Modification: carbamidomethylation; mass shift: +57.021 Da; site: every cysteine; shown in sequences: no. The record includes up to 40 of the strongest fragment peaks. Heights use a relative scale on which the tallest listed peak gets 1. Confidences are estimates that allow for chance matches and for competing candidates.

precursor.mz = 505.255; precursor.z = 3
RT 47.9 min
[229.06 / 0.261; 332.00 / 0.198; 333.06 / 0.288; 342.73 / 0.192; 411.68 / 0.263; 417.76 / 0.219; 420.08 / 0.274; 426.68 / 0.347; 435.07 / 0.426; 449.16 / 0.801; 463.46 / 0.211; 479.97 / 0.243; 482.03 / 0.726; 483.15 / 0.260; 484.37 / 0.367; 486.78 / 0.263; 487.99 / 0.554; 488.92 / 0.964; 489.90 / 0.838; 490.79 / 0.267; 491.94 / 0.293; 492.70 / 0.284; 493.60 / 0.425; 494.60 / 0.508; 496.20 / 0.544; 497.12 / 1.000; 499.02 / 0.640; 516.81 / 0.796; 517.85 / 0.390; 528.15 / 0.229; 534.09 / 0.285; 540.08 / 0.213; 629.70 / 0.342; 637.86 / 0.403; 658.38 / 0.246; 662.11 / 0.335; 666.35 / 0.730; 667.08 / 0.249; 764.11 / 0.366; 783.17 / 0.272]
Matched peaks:
435.07  y3
534.09  y4
662.11  y5
411.68  y6^2+
516.81  y8^2+
629.70  y10^2+
482.03  b5
426.68  b8^2+
540.08  b10^2+
417.76  b8-H2O^2+
483.15  b5 isotope
Putative IDs:
1. GPTPEPLCQVM[Oxidation]LR | 85%
2. PGTPEPLCQVM[Oxidation]LR | 15%
The evidence is split between these peptides.
PTMs: oxidation on M11; Calculated monoisotopic mass: 1512.7429 Da; Matched intensity: 26%; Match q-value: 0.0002; Neutral mass: 1512.743 Da

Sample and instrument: enzyme=trypsin. Acquired with CID fragmentation. MS2 resolution: low (0.5 m/z tolerance).